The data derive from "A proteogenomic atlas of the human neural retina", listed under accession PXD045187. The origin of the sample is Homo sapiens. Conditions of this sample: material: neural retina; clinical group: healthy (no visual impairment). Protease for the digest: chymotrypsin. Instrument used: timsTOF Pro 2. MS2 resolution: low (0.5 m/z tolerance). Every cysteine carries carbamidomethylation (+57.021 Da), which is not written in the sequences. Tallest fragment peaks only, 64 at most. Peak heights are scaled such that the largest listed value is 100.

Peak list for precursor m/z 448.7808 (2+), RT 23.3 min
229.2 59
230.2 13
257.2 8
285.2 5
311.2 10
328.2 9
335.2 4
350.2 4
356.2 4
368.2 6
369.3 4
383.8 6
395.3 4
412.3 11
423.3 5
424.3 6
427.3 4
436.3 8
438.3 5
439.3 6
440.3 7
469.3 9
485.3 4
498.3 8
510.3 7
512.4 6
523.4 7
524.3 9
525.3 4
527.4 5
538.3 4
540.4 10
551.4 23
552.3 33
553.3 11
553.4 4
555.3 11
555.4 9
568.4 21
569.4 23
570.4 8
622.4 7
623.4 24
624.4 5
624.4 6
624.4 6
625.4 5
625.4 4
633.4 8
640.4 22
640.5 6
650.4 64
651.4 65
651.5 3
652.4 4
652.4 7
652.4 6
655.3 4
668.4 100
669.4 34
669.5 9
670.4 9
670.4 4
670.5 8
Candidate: QKIAGAVPL
Posterior probability: 0.40
Competing matches: QKAIGAVPL [0.35]
The peaks leave doubt about the order of one residue pair.
Observed mass: 895.547 Da
Annotated peaks for the first candidate:
  328.2 y3
  527.4 y6
  640.4 y7
  257.2 b2
  498.3 b5
  569.4 b6
  668.4 b7
  423.3 b4-18
  424.3 b4-17
  551.4 b6-18
  552.3 b6-17
  650.4 b7-18
  651.4 b7-17
  229.2 y2 or a2
  553.3 b6-17 isotope
  570.4 b6 isotope
  669.4 b7 isotope